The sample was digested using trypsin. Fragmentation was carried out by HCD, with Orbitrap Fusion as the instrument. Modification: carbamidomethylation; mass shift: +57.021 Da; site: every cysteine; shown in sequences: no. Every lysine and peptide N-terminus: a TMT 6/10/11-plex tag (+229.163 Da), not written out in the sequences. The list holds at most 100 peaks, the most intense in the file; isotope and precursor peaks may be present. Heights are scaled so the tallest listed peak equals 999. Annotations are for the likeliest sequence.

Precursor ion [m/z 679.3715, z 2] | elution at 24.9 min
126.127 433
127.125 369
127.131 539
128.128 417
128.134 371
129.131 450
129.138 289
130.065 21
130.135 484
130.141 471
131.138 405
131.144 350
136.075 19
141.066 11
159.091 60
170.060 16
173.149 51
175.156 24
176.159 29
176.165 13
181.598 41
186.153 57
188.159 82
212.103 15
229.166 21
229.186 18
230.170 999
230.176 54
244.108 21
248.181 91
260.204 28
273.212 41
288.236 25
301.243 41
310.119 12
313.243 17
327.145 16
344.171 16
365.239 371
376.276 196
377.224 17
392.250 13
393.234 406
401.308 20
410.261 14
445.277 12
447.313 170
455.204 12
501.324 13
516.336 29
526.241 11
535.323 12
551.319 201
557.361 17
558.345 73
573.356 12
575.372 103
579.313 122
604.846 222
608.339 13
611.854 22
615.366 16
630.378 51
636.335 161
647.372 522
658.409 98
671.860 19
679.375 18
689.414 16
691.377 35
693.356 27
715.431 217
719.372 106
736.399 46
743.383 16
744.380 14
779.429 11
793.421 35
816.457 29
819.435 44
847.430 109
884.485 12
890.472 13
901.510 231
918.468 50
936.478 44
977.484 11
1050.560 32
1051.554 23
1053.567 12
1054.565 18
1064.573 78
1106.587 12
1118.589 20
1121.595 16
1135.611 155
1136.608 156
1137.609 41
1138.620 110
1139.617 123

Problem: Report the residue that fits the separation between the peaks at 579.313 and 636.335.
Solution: For a gap of 57.022, the match is glycine (G), with residue mass 57.021.

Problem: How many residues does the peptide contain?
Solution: 7 residues long.

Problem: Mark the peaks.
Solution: 376.276 [y1], 447.313 [y2], 575.372 [y3], 779.429 [y5], 393.234 [b1], 579.313 [b2], 636.335 [b3], 557.361 [y3-H2O], 558.345 [y3-NH3], 658.409 [y4-CH4SO], 715.431 [y5-CH4SO], 901.510 [y6-CH4SO], 719.372 [b4-CH4SO], 847.430 [b5-CH4SO], 918.468 [b6-CH4SO], 365.239 [a1], 551.319 [a2], 608.339 [a3], 647.372 [precursor-CH4SO^2+], 679.375 [precursor^2+], 136.075 [imm. Y], 159.091 [imm. W], 230.170 [tag ion], 126.127 [reporter ion], 127.125 [reporter ion], 127.131 [reporter ion], 128.128 [reporter ion], 128.134 [reporter ion], 129.131 [reporter ion], 129.138 [reporter ion], 130.135 [reporter ion], 130.141 [reporter ion], 131.138 [reporter ion], 131.144 [reporter ion]

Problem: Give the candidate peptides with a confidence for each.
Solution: YWGM(ox)QAK (high)